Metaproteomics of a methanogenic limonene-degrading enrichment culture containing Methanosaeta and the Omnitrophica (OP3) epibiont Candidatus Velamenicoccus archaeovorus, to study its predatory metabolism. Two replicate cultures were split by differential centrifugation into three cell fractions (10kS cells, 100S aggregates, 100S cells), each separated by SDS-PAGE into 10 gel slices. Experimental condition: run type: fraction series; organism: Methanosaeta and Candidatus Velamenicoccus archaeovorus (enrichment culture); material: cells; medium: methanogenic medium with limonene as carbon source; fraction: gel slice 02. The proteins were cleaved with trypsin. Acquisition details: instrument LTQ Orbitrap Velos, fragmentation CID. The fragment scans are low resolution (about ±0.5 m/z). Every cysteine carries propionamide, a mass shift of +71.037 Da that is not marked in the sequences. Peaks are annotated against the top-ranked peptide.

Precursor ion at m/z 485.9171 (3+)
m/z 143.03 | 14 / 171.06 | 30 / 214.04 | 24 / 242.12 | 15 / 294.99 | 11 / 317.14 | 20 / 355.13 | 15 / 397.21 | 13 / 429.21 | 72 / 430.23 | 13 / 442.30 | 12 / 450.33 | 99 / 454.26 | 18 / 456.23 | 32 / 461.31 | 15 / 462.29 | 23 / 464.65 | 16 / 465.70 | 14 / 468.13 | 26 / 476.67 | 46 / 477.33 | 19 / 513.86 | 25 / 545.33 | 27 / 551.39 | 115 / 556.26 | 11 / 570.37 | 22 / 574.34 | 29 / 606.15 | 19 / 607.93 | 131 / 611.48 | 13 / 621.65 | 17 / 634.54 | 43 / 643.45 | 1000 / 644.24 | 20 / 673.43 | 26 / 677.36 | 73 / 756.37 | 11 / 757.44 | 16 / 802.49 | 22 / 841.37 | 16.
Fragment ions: 171.06 is b2+, 214.04 is a3+, 317.14 is y3+, 456.23 is b9++, 462.29 is y13+++, 513.86 is b10++, 545.33 is y5+, 551.39 is y10++, 570.37 is b11++, 607.93 is y11++, 634.54 is y12-H2O++, 643.45 is y12++, 673.43 is y6+
Matches:
#1 AVALSHM[Oxidation]GQDLAAR [99%]
Elemental formula: C60H102N20O20S; Calculated monoisotopic mass: 1454.7300 Da; Precursor error: -0.4 ppm; Share of listed intensity explained: 69%; Measured neutral mass: 1454.729 Da